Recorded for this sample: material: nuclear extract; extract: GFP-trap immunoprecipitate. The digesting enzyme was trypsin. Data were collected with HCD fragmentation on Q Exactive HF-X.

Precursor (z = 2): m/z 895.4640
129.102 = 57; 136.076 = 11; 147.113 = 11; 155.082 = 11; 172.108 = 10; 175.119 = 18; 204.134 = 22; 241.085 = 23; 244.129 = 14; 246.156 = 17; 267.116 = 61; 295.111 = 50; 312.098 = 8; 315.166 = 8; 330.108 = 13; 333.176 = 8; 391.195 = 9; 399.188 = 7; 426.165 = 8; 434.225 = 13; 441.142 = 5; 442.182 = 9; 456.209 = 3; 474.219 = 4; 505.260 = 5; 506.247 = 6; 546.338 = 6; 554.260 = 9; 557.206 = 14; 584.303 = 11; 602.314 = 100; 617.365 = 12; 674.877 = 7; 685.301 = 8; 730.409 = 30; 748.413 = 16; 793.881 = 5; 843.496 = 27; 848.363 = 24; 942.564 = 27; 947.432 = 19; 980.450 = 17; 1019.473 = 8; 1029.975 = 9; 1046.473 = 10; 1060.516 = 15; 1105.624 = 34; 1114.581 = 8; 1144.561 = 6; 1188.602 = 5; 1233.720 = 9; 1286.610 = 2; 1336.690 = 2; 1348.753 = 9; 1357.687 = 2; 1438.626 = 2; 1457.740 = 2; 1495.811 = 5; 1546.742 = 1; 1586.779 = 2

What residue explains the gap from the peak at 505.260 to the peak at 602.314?
Taking the difference yields 97.054, in agreement with proline (P), residue mass 97.053.

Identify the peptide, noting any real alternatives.
#1 MYFDKYVLKPATEGK: 0.99

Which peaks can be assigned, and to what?
129.102,y1-H2O
136.076,imm Y
147.113,y1
204.134,y2
244.129,int(DK)
267.116,a2
295.111,b2
315.166,y3-H2O
333.176,y3
391.195,int(FDK)
399.188,int(PATE)
426.165,int(YFD)
434.225,y4
442.182,b3
456.209,int(PATEG)
474.219,b7++
505.260,y5
554.260,int(YFDK)
557.206,b4
584.303,y6-H2O
602.314,y6
617.365,y11++
674.877,y12++
685.301,b5
730.409,y7
748.413,y13++
843.496,y8
848.363,b6
942.564,y9
947.432,b7
1060.516,b8
1105.624,y10
1188.602,b9
1233.720,y11
1348.753,y12
1457.740,b12
1495.811,y13
1586.779,b13